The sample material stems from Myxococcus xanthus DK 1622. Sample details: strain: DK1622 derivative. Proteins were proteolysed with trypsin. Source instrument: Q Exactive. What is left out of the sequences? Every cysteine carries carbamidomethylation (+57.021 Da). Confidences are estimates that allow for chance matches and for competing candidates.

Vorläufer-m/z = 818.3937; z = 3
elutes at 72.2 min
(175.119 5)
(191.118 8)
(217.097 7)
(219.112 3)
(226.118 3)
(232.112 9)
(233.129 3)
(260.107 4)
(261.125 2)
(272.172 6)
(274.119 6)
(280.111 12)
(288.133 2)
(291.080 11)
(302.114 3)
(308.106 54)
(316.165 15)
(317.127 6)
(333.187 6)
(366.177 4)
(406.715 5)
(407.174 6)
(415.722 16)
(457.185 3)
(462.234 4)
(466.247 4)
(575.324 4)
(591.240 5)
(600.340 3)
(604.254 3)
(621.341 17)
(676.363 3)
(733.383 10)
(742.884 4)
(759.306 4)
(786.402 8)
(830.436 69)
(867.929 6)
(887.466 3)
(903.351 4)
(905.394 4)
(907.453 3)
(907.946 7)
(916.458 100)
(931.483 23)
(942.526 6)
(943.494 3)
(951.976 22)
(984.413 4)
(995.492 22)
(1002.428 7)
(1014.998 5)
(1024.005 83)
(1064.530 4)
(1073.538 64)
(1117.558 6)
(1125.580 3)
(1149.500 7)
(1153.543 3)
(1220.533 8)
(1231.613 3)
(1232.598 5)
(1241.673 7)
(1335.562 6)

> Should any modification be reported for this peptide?
None.

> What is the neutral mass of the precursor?
Subtract 1.00728 from the m/z and multiply the result by 3: 2452.159 Da.

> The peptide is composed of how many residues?
Number of residues: 23.

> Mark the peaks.
175.119 is y1 +R; 272.172 is y2 +P; 942.526 is y8; 1241.673 is y11 +VAE; 621.341 is y11(2+); 742.884 is y14(2+) +GAD; 786.402 is y15(2+) +S; 867.929 is y16(2+) +Y; 916.458 is y17(2+) +P; 951.976 is y18(2+) +A; 995.492 is y19(2+) +S; 1024.005 is y20(2+) +G; 1073.538 is y21(2+) +V; 1153.543 is y22(2+) +C; 308.106 is b2 +FC; 407.174 is b3 +V; 1125.580 is y10-17; 907.453 is y17-18(2+); 907.946 is y17-17(2+); 1014.998 is y20-18(2+); 1064.530 is y21-18(2+); 604.254 is b6-18; 280.111 is a2; 232.112 is int CV-28; 233.129 is int PY-28; 260.107 is int CV; 261.125 is int PY; 317.127 is int CVG; 591.240 is int PYSGAD

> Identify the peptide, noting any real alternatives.
FCVGSAPYSGADVAETGGWLRPR
Match confidence: 99%
Other contenders: none

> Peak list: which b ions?
b2 and b3.